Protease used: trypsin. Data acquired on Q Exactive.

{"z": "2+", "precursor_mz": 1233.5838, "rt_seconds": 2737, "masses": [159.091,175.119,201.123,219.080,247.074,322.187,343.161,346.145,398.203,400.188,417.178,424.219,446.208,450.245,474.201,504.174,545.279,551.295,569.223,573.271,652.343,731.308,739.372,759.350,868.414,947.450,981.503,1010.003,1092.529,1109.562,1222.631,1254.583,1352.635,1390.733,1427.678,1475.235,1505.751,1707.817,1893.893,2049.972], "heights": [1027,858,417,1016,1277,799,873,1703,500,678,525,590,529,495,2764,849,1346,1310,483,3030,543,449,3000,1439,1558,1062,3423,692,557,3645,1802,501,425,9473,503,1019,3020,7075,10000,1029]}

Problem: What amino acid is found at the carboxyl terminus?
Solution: Residue: arginine (R).

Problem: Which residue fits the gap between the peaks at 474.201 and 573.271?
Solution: Difference 99.070, in line with valine (V) (residue mass 99.068).

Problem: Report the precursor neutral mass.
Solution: The m/z less the proton mass (1.00728), all multiplied by 2, is 2465.153 Da.

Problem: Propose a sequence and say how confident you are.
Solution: DMVAGVWSDDPALQLESTTQFR - confident, 99%

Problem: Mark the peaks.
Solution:
  175.119 y1
  322.187 y2
  450.245 y3
  551.295 y4
  652.343 y5
  739.372 y6
  868.414 y7
  981.503 y8
  1109.562 y9
  1222.631 y10
  1390.733 y12
  1505.751 y13
  1707.817 y15
  1893.893 y16
  947.450 y16++
  2049.972 y18
  247.074 b2
  346.145 b3
  417.178 b4
  474.201 b5
  573.271 b6
  759.350 b7
  1092.529 y9-NH3
  219.080 a2
  446.208 a5
  545.279 a6
  504.174 internal WSDD
  159.091 W immonium

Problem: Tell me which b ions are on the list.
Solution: b2, b3, b4, b5, b6 and b7.

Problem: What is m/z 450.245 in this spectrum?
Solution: The annotation at m/z 450.245 is y3, which stands for the last 3 residues (QFR), charge 1+.

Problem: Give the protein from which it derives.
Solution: Importin subunit alpha-1 (IMPA1, Q96321), residues 76 to 97.